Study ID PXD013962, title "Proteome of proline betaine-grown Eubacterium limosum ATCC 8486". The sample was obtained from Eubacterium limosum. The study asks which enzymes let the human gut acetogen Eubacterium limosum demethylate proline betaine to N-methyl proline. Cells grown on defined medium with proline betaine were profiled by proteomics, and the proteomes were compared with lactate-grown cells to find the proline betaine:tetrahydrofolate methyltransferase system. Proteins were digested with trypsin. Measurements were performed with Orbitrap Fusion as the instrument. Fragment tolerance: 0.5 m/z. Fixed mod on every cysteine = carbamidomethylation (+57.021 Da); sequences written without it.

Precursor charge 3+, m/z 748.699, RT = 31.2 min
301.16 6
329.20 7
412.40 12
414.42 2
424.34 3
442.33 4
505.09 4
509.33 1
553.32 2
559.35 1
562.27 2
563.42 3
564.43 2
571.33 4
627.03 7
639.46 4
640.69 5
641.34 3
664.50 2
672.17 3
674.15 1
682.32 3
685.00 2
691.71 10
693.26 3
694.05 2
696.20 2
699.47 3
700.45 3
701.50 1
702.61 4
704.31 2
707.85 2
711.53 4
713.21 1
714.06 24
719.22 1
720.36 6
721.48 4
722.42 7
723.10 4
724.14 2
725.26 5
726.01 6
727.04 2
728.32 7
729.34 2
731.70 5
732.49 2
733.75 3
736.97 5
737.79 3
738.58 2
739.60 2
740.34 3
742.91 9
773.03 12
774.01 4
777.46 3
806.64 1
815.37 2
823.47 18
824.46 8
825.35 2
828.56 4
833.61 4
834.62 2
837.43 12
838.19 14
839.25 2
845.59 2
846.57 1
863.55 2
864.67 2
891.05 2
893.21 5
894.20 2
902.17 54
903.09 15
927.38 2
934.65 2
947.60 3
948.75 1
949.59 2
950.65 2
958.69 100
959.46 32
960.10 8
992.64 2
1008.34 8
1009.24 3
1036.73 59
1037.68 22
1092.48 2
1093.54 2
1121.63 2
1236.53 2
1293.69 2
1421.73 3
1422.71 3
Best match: ATGVLEEYEEDGKPYFQLR, almost certain, 99%
Mods: none | Formula: C101H150N24O34 | Explained intensity: 53% | Bond coverage: 10 of 18 | Source protein: DUF1980 domain-containing protein (B2M23_01015, A0AAC9W1T7) | Precursor neutral mass: 2243.075 Da
Labelled peaks: 563.42 -> y4; 823.47 -> y6 +PY; 562.27 -> y9²⁺ +DGK; 627.03 -> y10²⁺ +E; 773.03 -> y12²⁺ +YE; 837.43 -> y13²⁺ +E; 902.17 -> y14²⁺ +E; 958.69 -> y15²⁺ +L; 1036.73 -> y17²⁺ +GV; 329.20 -> b4; 442.33 -> b5 +L; 571.33 -> b6 +E; 700.45 -> b7 +E; 1236.53 -> b11; 1421.73 -> b13 +GK; 711.53 -> b13²⁺; 412.40 -> y6²⁺ or y10-H2O³⁺; 691.71 -> y11²⁺ or y17³⁺; 1008.34 -> y8 or y16²⁺; 742.91 -> prec-H2O³⁺; 564.43 -> y4 13C; 701.50 -> b7 13C; 824.46 -> y6 13C; 1422.71 -> b13 13C